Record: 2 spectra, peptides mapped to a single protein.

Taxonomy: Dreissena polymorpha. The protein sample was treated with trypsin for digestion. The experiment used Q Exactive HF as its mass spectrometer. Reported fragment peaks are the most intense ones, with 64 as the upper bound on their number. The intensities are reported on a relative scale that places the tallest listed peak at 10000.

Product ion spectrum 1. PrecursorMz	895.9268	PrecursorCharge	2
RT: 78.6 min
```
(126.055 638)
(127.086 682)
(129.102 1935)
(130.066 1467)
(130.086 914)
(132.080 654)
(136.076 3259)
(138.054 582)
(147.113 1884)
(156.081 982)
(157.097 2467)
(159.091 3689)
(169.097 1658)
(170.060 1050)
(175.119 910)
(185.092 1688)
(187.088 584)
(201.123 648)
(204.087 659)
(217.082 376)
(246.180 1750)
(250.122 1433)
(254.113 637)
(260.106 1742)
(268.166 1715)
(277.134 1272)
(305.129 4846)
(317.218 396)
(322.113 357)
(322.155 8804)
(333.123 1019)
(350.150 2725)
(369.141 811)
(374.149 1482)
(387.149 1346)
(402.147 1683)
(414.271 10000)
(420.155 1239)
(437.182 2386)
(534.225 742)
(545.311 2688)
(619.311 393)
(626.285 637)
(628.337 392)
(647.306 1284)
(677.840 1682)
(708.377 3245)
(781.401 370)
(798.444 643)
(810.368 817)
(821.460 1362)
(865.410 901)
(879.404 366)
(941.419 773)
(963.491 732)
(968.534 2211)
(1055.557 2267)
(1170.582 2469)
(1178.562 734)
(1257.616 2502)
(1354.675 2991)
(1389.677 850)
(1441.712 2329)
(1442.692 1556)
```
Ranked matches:
1) WYSPSN[Deamidated]SFIYMPAVK | 0.99
Annotated peaks:
y4 414.271
a2 322.155
immonium W 159.091
immonium Y 136.076
y6 708.377
y12 1354.675
b2 350.150
y5 545.311
y11 1257.616
y10 1170.582
int(SP-CO) 157.097
b3 437.182
y13 1441.712
y9 1055.557
y8 968.534
y1-H2O 129.102
y1 147.113
y2 246.180
int(PAV) 268.166
int(SP) 185.092
y12^2 677.840
int(PA) 169.097
y7 821.460
int(SPSN[Deamidated]) 387.149
int(PSN[Deamidated]SFI) 647.306
y1-NH3 130.086
y3 317.218

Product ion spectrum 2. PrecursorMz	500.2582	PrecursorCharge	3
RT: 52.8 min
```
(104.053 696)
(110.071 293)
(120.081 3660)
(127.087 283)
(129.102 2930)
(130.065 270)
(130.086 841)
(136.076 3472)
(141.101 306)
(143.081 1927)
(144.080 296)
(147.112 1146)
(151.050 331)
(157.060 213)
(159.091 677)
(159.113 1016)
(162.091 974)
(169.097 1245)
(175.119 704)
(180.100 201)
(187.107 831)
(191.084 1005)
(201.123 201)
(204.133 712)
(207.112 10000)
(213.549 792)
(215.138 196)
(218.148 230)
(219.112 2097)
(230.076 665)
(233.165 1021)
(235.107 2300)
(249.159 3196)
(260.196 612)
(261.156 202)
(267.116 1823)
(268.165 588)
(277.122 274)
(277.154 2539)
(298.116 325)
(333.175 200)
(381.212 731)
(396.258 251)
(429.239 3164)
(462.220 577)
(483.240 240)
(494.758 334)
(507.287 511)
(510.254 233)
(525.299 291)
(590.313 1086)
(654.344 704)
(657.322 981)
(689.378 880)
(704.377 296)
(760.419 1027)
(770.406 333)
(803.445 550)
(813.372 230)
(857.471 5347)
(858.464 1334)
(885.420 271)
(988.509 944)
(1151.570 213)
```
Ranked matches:
1) SFIYMPAVKEEGK | 0.99
Annotated peaks:
a2 207.112
y8 857.471
immonium F 120.081
immonium Y 136.076
int(IY-CO) 249.159
y8^2 429.239
y1-H2O 129.102
int(IY) 277.154
b2 235.107
int(PA) 169.097
y1 147.112
y5 590.313
y7 760.419
y9 988.509
y6 689.378
y1-NH3 130.086
y2-NH3 187.107
y2 204.133
int(PAVKEE) 654.344
immonium M 104.053
int(PAV) 268.165
y4 462.220
y9^2 494.758
int(PA-CO) 141.101
int(PAVKE) 525.299
int(PAVK) 396.258
y10 1151.570
y3 333.175

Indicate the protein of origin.
Alpha-2-macroglobulin (DPMN_107739, A0A9D4K7I7).